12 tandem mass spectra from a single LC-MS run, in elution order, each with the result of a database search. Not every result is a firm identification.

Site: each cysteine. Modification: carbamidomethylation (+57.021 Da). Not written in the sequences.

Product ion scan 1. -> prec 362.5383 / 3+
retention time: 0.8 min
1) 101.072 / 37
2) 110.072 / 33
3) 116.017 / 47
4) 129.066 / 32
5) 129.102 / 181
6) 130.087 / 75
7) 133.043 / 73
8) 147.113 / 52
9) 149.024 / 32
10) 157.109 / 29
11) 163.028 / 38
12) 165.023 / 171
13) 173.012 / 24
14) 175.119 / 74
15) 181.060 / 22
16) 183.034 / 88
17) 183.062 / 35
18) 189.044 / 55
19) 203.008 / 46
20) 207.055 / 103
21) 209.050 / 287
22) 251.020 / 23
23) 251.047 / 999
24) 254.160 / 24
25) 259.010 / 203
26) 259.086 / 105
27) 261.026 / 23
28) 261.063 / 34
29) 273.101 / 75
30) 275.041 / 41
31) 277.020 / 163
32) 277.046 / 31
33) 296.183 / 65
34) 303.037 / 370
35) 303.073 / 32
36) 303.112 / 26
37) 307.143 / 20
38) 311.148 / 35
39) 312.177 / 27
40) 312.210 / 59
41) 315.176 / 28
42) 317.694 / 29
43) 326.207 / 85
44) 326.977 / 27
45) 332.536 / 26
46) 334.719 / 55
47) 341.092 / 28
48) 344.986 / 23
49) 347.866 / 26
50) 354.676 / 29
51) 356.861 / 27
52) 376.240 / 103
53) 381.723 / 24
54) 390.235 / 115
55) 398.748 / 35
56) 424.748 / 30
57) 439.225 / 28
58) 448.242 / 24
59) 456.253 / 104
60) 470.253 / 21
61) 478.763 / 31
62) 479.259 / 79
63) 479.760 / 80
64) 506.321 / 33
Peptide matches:
  RRPLQQCK, probability 90%
Labelled peaks: {"y1": 147.113, "y2": 307.143, "b2^2": 157.109, "b5^2": 326.207, "b6^2": 390.235, "b7^2": 470.253, "y1-18": 129.102, "y1-17": 130.087, "b2-17": 296.183, "b4-17": 506.321, "b5-17^2": 317.694, "b6-17^2": 381.723, "prec-17^3": 356.861, "Q immonium": 101.072, "C(cam) immonium": 133.043}

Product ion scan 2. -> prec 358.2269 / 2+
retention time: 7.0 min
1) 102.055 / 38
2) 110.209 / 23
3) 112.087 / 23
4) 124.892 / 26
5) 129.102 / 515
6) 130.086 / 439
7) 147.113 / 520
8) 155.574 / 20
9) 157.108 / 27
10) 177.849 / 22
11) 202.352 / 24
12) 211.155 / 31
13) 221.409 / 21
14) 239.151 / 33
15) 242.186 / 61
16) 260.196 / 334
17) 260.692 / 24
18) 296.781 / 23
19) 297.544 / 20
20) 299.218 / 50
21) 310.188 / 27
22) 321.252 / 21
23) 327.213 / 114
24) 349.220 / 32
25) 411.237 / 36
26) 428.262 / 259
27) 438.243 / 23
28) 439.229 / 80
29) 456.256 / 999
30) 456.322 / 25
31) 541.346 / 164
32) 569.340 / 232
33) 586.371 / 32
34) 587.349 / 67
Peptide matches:
  KAGAQLK, probability 85%
Labelled peaks: {"y1": 147.113, "y2": 260.196, "y6": 587.349, "b5": 456.256, "b6": 569.340, "y1-18": 129.102, "y1-17": 130.086, "y2-18": 242.186, "b3-18": 239.151, "b4-18": 310.188, "b5-18": 438.243, "b5-17": 439.229, "a5": 428.262, "a6": 541.346, "prec-18^2": 349.220}

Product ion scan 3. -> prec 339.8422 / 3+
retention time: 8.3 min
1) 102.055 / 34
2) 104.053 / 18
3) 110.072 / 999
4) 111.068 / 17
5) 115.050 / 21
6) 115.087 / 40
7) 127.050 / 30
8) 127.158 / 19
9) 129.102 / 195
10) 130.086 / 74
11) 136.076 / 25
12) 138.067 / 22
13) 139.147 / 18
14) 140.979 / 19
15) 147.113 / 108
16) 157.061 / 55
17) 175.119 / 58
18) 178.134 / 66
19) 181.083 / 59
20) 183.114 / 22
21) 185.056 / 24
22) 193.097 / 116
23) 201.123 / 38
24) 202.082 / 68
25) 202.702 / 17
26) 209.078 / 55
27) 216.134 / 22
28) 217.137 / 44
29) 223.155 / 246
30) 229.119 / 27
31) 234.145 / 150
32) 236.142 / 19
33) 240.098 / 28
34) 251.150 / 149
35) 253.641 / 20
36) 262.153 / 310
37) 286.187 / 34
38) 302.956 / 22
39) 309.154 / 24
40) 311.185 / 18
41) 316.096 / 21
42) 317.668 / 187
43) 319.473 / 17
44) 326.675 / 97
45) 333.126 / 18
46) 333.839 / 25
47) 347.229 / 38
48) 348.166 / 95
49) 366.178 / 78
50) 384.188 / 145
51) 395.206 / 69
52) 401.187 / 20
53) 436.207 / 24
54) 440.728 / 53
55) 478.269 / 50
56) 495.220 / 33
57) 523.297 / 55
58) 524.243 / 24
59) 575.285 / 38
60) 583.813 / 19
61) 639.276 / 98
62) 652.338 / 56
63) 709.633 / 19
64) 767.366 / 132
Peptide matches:
  HLDSVQYR, probability 45%
  HLRSDFDK, probability 15%
Labelled peaks, assuming the first: {"y1": 175.119, "y5": 652.338, "y5^2": 326.675, "y6": 767.366, "y6^2": 384.188, "y7^2": 440.728, "b2": 251.150, "b3": 366.178, "y5-18^2": 317.668, "b3-18": 348.166, "a2": 223.155, "prec-18^3": 333.839, "int(LD-28)": 201.123, "int(LD)": 229.119, "H immonium": 110.072, "Y immonium": 136.076}

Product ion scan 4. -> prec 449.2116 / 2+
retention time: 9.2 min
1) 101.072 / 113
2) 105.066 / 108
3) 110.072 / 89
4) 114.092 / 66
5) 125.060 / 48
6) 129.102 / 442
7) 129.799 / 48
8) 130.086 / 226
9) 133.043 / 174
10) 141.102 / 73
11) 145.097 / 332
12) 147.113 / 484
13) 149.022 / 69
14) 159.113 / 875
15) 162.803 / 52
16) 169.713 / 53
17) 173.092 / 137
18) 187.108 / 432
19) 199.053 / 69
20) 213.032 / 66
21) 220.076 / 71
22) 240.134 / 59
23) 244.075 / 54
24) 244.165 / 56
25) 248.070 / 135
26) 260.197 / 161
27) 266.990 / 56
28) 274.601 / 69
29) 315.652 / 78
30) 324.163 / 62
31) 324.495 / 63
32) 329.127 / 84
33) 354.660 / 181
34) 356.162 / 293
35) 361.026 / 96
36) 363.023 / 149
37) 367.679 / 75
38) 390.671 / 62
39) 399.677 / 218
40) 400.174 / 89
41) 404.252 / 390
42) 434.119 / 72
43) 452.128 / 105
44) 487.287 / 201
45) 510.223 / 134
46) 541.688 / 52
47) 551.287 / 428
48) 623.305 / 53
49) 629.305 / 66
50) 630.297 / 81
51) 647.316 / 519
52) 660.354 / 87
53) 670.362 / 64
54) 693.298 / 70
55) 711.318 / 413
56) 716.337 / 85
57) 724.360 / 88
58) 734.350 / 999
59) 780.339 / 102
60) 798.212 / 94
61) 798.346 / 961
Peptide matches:
  VSCM(ox)GSLK, probability 99%
Labelled peaks: {"y1": 147.113, "y2": 260.197, "y4": 404.252, "y5": 551.287, "y6": 711.318, "y6^2": 356.162, "y7": 798.346, "y7^2": 399.677, "b2": 187.108, "y1-18": 129.102, "y1-17": 130.086, "y5-64": 487.287, "y6-64": 647.316, "y6-64^2": 324.163, "y7-64": 734.350, "y7-18": 780.339, "y7-64^2": 367.679, "y7-18^2": 390.671, "b3-18": 329.127, "a2": 159.113, "int(SC-28)": 220.076, "int(SC)": 248.070, "int(SCM(ox)G)": 452.128, "C(cam) immonium": 133.043}

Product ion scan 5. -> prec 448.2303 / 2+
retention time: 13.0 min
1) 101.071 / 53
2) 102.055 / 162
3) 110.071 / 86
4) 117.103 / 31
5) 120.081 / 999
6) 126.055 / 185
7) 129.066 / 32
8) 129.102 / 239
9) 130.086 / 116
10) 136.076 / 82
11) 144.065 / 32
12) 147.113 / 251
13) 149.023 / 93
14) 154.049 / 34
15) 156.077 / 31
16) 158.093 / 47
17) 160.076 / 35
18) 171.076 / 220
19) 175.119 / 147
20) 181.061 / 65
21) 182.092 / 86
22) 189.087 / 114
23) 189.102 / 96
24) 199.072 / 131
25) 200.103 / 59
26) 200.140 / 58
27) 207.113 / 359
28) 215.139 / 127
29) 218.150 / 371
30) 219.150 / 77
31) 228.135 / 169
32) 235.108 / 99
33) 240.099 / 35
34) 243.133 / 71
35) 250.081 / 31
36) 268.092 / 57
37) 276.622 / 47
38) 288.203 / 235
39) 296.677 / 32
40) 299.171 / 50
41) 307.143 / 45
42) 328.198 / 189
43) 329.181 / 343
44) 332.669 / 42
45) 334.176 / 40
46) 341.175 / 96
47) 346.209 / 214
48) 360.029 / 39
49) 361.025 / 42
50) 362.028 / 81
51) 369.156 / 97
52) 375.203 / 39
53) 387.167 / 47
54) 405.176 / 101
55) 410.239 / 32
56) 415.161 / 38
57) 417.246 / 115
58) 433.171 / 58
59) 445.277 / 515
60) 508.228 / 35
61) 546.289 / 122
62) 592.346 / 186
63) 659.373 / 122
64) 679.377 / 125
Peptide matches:
  ESSFVQAK, probability 99%
Labelled peaks: {"y1": 147.113, "y2": 218.150, "y3": 346.209, "y4": 445.277, "y5": 592.346, "y5^2": 296.677, "y6": 679.377, "y1-18": 129.102, "y1-17": 130.086, "y2-18": 200.140, "y3-18": 328.198, "y3-17": 329.181, "b2-18": 199.072, "b4-18": 433.171, "a1": 102.055, "a2": 189.087, "int(QA)": 200.103, "int(SF-28)": 207.113, "int(VQ)": 228.135, "int(SF)": 235.108, "int(VQA)": 299.171, "int(SFV)": 334.176, "int(FVQ)": 375.203, "Q immonium": 101.071, "F immonium": 120.081}

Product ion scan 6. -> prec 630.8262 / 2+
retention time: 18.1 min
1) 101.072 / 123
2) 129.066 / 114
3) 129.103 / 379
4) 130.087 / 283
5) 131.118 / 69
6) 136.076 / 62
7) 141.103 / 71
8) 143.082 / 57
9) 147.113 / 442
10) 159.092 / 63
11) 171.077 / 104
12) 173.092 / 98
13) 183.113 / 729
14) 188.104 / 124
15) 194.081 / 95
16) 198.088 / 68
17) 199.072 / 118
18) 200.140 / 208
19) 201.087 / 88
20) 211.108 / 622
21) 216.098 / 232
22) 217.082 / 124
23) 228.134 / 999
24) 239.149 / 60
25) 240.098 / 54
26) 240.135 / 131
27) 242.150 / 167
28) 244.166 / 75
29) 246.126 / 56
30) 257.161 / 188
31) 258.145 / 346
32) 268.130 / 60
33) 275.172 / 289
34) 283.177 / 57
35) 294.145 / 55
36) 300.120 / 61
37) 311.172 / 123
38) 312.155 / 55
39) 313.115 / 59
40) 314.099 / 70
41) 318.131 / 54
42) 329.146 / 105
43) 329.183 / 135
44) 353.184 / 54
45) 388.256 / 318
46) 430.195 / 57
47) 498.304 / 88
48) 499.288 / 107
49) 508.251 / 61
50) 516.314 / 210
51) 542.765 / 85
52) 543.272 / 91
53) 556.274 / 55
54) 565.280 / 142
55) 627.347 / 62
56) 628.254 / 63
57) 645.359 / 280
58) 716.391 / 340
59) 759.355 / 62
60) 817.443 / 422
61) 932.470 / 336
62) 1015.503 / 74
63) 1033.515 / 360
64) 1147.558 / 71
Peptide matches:
  LNTDTAEQLQK, probability 99%
Labelled peaks: {"y1": 147.113, "y2": 275.172, "y3": 388.256, "y4": 516.314, "y5": 645.359, "y6": 716.391, "y7": 817.443, "y8": 932.470, "y9": 1033.515, "y10": 1147.558, "b2": 228.134, "b3": 329.183, "y1-18": 129.103, "y1-17": 130.087, "y2-18": 257.161, "y2-17": 258.145, "y4-18": 498.304, "y4-17": 499.288, "y5-18": 627.347, "y9-18": 1015.503, "y10-18^2": 565.280, "b2-17": 211.108, "b3-18": 311.172, "b3-17": 312.155, "a2": 200.140, "int(TA)": 173.092, "int(NT-28)": 188.104, "int(NT-18)": 198.088, "int(TD-18)": 199.072, "int(AE)": 201.087, "int(NT)": 216.098, "int(TD)": 217.082, "int(QL)": 242.150, "int(TDT-18)": 300.120, "int(TDT)": 318.131, "int(AEQ)": 329.146, "int(TAEQ)": 430.195, "Q immonium": 101.072}

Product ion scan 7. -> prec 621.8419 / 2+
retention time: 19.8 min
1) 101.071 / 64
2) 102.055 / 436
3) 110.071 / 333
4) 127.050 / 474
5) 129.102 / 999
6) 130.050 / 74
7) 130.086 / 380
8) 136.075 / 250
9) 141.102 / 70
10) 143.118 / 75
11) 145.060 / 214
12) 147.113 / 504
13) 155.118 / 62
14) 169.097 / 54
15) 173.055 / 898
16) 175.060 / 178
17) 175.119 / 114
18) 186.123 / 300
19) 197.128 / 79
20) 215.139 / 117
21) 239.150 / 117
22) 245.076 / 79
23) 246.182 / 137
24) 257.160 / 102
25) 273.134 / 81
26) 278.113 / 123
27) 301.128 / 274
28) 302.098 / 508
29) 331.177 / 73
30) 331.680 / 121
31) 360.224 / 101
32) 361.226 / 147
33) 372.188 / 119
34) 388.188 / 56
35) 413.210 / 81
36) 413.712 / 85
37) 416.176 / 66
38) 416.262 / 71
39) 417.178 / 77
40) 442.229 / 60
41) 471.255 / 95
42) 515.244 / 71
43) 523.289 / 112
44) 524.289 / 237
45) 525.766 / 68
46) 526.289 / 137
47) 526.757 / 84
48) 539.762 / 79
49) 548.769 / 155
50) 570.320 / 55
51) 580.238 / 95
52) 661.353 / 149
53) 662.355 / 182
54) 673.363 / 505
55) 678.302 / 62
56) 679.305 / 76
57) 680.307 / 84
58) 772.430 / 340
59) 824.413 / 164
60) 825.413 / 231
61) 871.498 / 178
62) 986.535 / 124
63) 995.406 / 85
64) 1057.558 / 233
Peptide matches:
  GKADVVGAEALGR, probability 99%
Labelled peaks: {"y1": 175.119, "y4": 416.262, "y7": 673.363, "y8": 772.430, "y9": 871.498, "y10": 986.535, "y11": 1057.558, "b2": 186.123, "b3": 257.160, "b4": 372.188, "b5": 471.255, "b6": 570.320, "b2-17": 169.097, "b3-18": 239.150, "E immonium": 102.055}

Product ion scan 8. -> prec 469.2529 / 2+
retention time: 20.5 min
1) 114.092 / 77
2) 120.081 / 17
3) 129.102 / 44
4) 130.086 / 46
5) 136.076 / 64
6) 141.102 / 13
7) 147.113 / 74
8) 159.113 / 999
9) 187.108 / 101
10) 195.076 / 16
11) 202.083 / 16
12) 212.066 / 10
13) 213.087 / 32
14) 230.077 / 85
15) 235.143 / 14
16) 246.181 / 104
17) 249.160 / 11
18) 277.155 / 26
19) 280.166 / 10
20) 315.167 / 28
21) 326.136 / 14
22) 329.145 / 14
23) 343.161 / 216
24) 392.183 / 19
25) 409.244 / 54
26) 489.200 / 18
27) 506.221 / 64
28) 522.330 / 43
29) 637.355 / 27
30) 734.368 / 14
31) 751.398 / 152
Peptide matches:
  SVNDLYVK, probability 99%
Labelled peaks: {"y1": 147.113, "y2": 246.181, "y3": 409.244, "y4": 522.330, "y5": 637.355, "y6": 751.398, "b2": 187.108, "y1-18": 129.102, "y1-17": 130.086, "y6-17": 734.368, "a2": 159.113, "int(ND-28)": 202.083, "int(ND)": 230.077, "int(LY-28)": 249.160, "int(LY)": 277.155, "int(VND)": 329.145, "int(NDL)": 343.161, "int(DLY)": 392.183, "int(NDLY)": 506.221, "Y immonium": 136.076}

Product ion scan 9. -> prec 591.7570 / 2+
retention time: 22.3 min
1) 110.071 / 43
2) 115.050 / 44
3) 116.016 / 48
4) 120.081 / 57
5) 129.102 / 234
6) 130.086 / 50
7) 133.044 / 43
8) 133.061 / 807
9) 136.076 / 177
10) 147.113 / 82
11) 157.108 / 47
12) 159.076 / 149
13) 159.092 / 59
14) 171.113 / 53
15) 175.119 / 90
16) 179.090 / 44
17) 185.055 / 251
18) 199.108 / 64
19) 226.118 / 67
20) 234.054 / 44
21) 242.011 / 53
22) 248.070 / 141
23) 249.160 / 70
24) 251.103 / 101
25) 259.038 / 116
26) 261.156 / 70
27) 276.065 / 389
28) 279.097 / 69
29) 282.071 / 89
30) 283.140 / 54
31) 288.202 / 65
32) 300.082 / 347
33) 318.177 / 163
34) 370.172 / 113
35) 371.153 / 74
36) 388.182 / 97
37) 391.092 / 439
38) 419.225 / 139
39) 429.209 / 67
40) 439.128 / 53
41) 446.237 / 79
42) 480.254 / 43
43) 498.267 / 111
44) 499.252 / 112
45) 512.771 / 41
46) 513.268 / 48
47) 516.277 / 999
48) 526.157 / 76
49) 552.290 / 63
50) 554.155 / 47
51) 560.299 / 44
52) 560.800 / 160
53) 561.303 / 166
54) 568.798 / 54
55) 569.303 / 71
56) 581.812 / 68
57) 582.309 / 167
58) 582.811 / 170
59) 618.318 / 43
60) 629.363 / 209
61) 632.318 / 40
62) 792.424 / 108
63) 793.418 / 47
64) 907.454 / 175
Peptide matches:
  DCDYLPTGNK, probability 99%
Labelled peaks: {"y1": 147.113, "y2": 261.156, "y3": 318.177, "y4": 419.225, "y5": 516.277, "y6": 629.363, "y7": 792.424, "y8": 907.454, "b2": 276.065, "b3": 391.092, "b4": 554.155, "y1-18": 129.102, "y1-17": 130.086, "y5-18": 498.267, "y5-17": 499.252, "a2": 248.070, "a4": 526.157, "int(TG)": 159.076, "int(PT-28)": 171.113, "int(PT)": 199.108, "int(DY-28)": 251.103, "int(DY)": 279.097, "int(PTGN)": 370.172, "int(CDY)": 439.128, "C(cam) immonium": 133.044, "Y immonium": 136.076}

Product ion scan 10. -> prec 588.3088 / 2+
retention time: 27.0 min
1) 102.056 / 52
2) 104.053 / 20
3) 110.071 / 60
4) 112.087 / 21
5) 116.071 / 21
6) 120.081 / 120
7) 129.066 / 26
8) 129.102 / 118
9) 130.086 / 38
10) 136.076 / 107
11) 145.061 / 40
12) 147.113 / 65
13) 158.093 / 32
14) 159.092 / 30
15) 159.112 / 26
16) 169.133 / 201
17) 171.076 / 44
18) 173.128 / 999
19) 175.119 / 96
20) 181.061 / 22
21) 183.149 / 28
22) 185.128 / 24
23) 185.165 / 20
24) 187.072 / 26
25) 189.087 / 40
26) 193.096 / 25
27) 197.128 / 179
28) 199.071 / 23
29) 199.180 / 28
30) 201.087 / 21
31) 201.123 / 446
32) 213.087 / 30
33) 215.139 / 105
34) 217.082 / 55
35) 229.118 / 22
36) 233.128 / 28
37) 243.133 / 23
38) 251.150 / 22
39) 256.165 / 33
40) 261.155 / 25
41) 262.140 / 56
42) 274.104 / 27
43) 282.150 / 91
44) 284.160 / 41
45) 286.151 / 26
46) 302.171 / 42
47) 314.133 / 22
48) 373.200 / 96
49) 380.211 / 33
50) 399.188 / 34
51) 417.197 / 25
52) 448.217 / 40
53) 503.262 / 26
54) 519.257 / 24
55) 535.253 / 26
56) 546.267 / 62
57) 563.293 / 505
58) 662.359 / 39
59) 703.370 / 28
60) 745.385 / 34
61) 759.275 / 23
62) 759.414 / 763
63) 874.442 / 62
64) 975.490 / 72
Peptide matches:
  SLTDPVPYGAR, probability 99%
Labelled peaks: {"y1": 175.119, "y5": 563.293, "y5^2": 282.150, "y6": 662.359, "y7": 759.414, "y7^2": 380.211, "y8": 874.442, "y9": 975.490, "b2": 201.123, "b3": 302.171, "b4": 417.197, "y1-17": 158.093, "y3-17": 286.151, "y5-17": 546.267, "b3-18": 284.160, "b4-18": 399.188, "a2": 173.128, "int(GA)": 129.066, "int(PV-28)": 169.133, "int(TD-28)": 189.087, "int(PV)": 197.128, "int(TD-18)": 199.071, "int(DP)": 213.087, "int(LT)": 215.139, "int(TD)": 217.082, "int(TDP)": 314.133, "R-17 immonium": 112.087, "Y immonium": 136.076}

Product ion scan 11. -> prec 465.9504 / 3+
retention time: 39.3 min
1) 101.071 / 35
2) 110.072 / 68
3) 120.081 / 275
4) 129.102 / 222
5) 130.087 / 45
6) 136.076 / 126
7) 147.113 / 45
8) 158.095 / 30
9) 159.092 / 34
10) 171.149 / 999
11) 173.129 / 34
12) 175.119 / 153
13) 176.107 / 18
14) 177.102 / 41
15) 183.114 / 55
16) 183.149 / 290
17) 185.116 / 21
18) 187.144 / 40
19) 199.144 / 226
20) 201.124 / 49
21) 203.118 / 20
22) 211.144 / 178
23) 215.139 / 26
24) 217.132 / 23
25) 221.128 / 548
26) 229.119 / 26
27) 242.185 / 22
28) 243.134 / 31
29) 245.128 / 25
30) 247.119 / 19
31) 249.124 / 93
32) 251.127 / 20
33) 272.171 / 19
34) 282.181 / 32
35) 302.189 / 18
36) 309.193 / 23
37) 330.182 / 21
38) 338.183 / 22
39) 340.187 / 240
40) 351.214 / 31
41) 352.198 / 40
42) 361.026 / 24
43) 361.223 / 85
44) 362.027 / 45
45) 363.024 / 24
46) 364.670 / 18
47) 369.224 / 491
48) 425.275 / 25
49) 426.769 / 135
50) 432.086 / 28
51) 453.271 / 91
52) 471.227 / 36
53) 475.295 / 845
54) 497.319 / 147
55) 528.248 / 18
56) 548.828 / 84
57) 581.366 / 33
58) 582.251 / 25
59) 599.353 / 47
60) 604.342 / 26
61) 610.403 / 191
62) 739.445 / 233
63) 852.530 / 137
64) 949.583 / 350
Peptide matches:
  VVTFPLELKPPR, probability 99%
Labelled peaks: {"y1": 175.119, "y2": 272.171, "y3": 369.224, "y3^2": 185.116, "y4": 497.319, "y5": 610.403, "y6": 739.445, "y7": 852.530, "y7^2": 426.769, "y8": 949.583, "y8^2": 475.295, "y9^2": 548.828, "y10^2": 599.353, "b2": 199.144, "y1-17": 158.095, "y3-18": 351.214, "y3-17": 352.198, "y6-18^2": 361.223, "b3-18": 282.181, "a2": 171.149, "int(VT-28)": 173.129, "int(VT-18)": 183.114, "int(PL-28)": 183.149, "int(VT)": 201.124, "int(PL)": 211.144, "int(LE-28)": 215.139, "int(FP-28)": 217.132, "int(TF-28)": 221.128, "int(LK)": 242.185, "int(LE)": 243.134, "int(FP)": 245.128, "int(TF)": 249.124, "int(PLE)": 340.187, "int(PLEL)": 453.271, "int(PLELK)": 581.366, "F immonium": 120.081}

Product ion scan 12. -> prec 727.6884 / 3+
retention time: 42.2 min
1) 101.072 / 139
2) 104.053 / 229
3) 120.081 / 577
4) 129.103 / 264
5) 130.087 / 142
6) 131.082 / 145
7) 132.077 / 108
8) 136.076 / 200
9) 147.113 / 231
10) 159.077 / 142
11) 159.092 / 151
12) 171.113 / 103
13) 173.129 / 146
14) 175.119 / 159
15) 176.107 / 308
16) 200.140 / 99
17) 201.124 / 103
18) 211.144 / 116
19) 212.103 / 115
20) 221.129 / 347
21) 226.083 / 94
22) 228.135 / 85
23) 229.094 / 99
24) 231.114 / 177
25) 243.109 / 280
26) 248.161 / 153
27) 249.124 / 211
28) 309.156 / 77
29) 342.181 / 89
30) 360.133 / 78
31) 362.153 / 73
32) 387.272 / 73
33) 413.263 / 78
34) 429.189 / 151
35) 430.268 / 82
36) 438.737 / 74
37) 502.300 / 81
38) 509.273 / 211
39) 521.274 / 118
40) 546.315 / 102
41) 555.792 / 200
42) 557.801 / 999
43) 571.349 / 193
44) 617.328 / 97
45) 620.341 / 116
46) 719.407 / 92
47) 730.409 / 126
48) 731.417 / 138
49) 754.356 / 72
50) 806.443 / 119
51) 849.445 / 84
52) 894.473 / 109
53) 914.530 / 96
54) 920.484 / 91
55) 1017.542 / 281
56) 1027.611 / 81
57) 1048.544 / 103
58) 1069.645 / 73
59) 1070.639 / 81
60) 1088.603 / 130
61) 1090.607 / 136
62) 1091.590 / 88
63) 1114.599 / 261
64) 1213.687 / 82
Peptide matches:
  FTMMNNLNTPPNSVVCLTK, probability 99%
Labelled peaks: {"y1": 147.113, "y2": 248.161, "y4": 521.274, "y5": 620.341, "y6": 719.407, "y7": 806.443, "y8": 920.484, "y9": 1017.542, "y9^2": 509.273, "y10": 1114.599, "y10^2": 557.801, "b2": 249.124, "y1-18": 129.103, "y1-17": 130.087, "b2-18": 231.114, "b3-18": 362.153, "a2": 221.129, "int(NL-28)": 200.140, "int(PN)": 212.103, "int(NL)": 228.135, "int(NN)": 229.094, "int(PPN)": 309.156, "int(MNN)": 360.133, "M immonium": 104.053, "F immonium": 120.081}

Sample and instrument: The sample is from Salmo salar. Experimental condition: material: blood serum. enzyme=trypsin. Data were collected with HCD fragmentation on Q Exactive.